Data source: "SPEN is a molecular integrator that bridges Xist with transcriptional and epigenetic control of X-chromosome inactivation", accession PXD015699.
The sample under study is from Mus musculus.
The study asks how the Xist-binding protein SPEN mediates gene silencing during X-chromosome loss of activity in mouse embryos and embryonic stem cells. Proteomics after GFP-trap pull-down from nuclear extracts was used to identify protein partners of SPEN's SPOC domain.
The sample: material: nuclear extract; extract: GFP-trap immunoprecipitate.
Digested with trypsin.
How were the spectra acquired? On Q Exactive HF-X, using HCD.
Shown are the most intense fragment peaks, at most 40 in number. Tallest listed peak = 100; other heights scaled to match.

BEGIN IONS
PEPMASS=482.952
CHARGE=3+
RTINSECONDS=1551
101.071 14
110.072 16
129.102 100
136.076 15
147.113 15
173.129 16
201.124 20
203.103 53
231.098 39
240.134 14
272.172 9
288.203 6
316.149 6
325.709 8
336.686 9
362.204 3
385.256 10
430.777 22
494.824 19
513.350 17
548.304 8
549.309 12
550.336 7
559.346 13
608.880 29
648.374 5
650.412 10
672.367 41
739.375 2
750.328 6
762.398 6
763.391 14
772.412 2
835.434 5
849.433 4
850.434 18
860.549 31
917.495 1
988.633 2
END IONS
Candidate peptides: {"TEVEKPLHKLPR": "99%"}
Formula: C65H111N19O18; Calculated monoisotopic mass: 1445.8354 Da; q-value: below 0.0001; Species: Mus musculus
Assigned peaks:
110.072  H immonium
203.103  a2
231.098  b2
272.172  y2
325.709  y5 2+
385.256  y3
430.777  y7 2+
494.824  y8 2+
513.350  y4
550.336  y9-H2O 2+
559.346  y9 2+
608.880  y10 2+
650.412  y5
860.549  y7
988.633  y8